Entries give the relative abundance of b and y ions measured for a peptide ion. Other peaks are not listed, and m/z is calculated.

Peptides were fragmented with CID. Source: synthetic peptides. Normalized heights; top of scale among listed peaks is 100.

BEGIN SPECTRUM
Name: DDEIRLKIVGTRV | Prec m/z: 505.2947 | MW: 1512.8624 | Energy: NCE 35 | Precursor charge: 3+
531.325:100.0 = y5
432.257:96.0 = y4
492.280:74.0 = b8^2
644.409:51.0 = y6
642.411:45.0 = y11^2
870.468:35.0 = b7
577.890:31.0 = y10^2
541.814:19.0 = b9^2
742.373:17.0 = b6
360.104:14.0 = b3
231.061:12.0 = b2
521.348:12.0 = y9^2
629.289:11.0 = b5
698.899:11.0 = b12^2
322.708:9.0 = y6^2
699.925:9.0 = y12^2
435.738:7.0 = b7^2
375.235:5.0 = y3
386.756:5.0 = y7^2
266.166:4.0 = y5^2
443.298:4.0 = y8^2
371.690:3.0 = b6^2
772.504:3.0 = y7
216.632:2.0 = y4^2
315.148:2.0 = b5^2
570.325:2.0 = b10^2
620.848:2.0 = b11^2
983.552:2.0 = b8
END SPECTRUM

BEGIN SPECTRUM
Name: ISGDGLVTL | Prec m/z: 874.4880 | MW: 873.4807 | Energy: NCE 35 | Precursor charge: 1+
642.346:100.0 = b7
743.393:31.0 = b8
543.277:27.0 = b6
674.372:20.0 = y7
430.193:14.0 = b5
373.172:9.0 = b4
761.404:7.0 = y8
502.324:4.0 = y5
445.302:2.0 = y4
617.350:2.0 = y6
END SPECTRUM

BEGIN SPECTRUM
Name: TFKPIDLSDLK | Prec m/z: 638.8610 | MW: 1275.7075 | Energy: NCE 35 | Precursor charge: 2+
900.504:100.0 = y8
514.803:33.0 = y9^2
1017.525:16.0 = b9
575.340:11.0 = y5
260.197:10.0 = y2
702.382:8.0 = b6
1028.599:8.0 = y9
377.218:3.0 = b3
902.498:3.0 = b8
1130.609:3.0 = b10
249.123:2.0 = b2
588.337:2.0 = y10^2
690.367:2.0 = y6
803.451:2.0 = y7
462.256:1.0 = y4
587.355:1.0 = b5
815.466:1.0 = b7
END SPECTRUM

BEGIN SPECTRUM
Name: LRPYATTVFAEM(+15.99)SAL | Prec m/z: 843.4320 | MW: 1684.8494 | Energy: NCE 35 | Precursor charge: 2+
777.885:100.0 = b14^2
902.509:91.0 = b8
784.355:56.0 = y7
1049.578:49.0 = b9
1120.615:38.0 = b10
742.366:30.0 = b13^2
1249.658:30.0 = b11
1416.672:30.0 = y13
698.850:26.0 = b12^2
803.441:21.0 = b7
786.890:19.0 = y14^2
601.346:16.0 = b5
702.393:15.0 = b6
637.286:13.0 = y6
530.309:10.0 = b4
1396.693:10.0 = b12
270.192:9.0 = b2
566.249:9.0 = y5
625.332:9.0 = b11^2
883.423:8.0 = y8
437.206:7.0 = y4
1085.518:7.0 = y10
984.471:5.0 = y9
525.293:4.0 = b9^2
560.811:3.0 = b10^2
1156.555:2.0 = y11
402.224:1.0 = b7^2
1483.725:1.0 = b13
END SPECTRUM

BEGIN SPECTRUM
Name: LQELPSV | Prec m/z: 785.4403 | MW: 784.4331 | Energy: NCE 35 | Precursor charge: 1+
484.277:100.0 = b4
371.193:33.0 = b3
302.171:32.0 = y3
242.150:15.0 = b2
668.361:13.0 = b6
415.255:9.0 = y4
544.298:5.0 = y5
581.329:5.0 = b5
END SPECTRUM

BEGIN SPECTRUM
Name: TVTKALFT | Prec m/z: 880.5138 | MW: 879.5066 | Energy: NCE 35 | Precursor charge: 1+
761.456:100.0 = b7
614.387:43.0 = b6
501.303:14.0 = b5
680.398:11.0 = y6
579.350:6.0 = y5
430.266:5.0 = b4
779.466:1.0 = y7
END SPECTRUM